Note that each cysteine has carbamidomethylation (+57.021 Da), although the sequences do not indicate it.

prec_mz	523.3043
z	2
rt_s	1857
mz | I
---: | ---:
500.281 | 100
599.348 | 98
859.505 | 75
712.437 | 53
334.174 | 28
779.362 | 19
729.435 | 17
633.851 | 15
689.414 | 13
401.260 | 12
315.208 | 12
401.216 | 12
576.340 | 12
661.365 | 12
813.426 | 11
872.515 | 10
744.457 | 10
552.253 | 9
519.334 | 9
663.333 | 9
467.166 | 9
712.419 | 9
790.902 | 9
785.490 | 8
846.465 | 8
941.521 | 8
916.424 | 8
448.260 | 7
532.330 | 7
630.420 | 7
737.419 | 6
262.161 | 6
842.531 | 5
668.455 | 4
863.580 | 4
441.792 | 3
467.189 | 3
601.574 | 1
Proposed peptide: SVFLVVEPR
How sure: 0.99
Other possibilities: none
Mods: none; Calculated mass: 1044.5968 Da; Precursor mass error: -2.6 ppm; Bonds covered: 5 of 8
Ions assigned: [(334.17, "b3"), (401.22, "y3"), (500.28, "y4"), (599.35, "y5"), (712.44, "y6"), (859.51, "y7")]

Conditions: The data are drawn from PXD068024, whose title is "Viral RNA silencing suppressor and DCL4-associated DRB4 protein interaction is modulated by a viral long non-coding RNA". Material from Nicotiana benthamiana was analysed. Agroinfiltrated leaves; biotin 200 µM for 6 h; RIPA lysis, desalting, streptavidin bead enrichment, on-bead trypsin digestion; nanoElute 2 with timsTOF Pro 2, DDA. Anti-Flag immunoprecipitation runs on Q Exactive Plus. The sample was digested using trypsin.